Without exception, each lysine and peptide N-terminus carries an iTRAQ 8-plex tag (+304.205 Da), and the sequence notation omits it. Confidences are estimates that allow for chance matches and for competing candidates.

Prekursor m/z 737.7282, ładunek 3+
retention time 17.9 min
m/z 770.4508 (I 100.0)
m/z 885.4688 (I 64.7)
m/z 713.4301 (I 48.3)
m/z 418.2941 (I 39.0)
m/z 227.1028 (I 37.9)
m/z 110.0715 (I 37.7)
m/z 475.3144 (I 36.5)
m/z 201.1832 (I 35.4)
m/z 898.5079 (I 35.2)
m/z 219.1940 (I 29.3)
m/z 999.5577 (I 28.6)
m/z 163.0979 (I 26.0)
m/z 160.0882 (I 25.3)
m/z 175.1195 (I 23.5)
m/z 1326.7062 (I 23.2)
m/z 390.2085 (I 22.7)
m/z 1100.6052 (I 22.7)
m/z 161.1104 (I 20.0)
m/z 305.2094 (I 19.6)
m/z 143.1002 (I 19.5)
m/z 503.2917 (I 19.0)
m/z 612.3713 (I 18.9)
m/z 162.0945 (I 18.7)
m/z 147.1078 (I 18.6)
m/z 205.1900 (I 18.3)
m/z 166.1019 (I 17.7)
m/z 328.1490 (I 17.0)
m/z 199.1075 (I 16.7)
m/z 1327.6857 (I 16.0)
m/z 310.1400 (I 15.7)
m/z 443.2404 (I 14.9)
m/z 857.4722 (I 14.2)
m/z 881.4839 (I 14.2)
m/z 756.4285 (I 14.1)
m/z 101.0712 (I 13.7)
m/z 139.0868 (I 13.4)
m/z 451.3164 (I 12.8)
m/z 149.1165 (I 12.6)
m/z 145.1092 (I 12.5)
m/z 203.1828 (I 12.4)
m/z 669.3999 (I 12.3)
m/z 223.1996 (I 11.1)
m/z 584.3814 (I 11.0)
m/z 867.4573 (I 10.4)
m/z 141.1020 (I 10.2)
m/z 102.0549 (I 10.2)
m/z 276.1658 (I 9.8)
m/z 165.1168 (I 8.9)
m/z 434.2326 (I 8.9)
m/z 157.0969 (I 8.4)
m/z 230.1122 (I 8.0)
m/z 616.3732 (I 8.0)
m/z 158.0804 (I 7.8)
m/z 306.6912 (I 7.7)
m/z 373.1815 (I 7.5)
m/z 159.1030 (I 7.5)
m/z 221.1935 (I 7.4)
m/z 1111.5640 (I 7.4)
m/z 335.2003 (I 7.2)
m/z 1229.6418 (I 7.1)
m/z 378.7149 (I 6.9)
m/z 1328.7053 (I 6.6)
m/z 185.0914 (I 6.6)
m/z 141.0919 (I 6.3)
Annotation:
y1 +R: 175.1195
y2 +T: 276.1658
y3 +N: 390.2085
y4 +I: 503.2917
y5 +L: 616.3732
y6 +P: 713.4301
y7 +G: 770.4508
y8 +Q: 898.5079
y9 +T: 999.5577
y10 +T: 1100.6052
y11 +E: 1229.6418
y12 +P: 1326.7062
b1 +L: 418.2941
b2 +G: 475.3144
b3 +H: 612.3713
b3++: 306.6912
b4 +G: 669.3999
b4++: 335.2003
b5 +S: 756.4285
b5++: 378.7149
b6 +E: 885.4688
b6++: 443.2404
b8 +PE: 1111.5640
y3-NH3: 373.1815
y8-NH3: 881.4839
b6-H2O: 867.4573
b6-H2O++: 434.2326
a3: 584.3814
a6: 857.4722
internal EP-CO: 199.1075
internal EP: 227.1028
internal TQ: 230.1122
internal PET-H2O: 310.1400
internal PET: 328.1490
immonium Q: 101.0712
immonium E: 102.0549
immonium H: 110.0715
intact tag: 305.2094
Candidate peptides:
* LGHGSEPETTQGPLINTR	99%
Modifications: only the fixed ones
Formula: C87[13C]7H155N28[15N]O32
Calculated monoisotopic mass: 2210.1598 Da
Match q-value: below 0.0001
Source protein: Succinate-semialdehyde dehydrogenase (A0A3Q1EYE5)
Position in protein: 325-342
Observed mass: 2210.163 Da

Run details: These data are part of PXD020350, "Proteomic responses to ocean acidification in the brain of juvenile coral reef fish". The sample comes from Acanthochromis polyacanthus. Recorded for this sample: material: whole brain; time: juvenile, 5 weeks old; extract: protein, tryptic peptides, SCX fractionated; mixed channels: control and elevated CO2 (short-term, long-term, inter-generational) for sensitive and tolerant parental phenotypes. Protease: trypsin. Spectrometer: Q Exactive HF.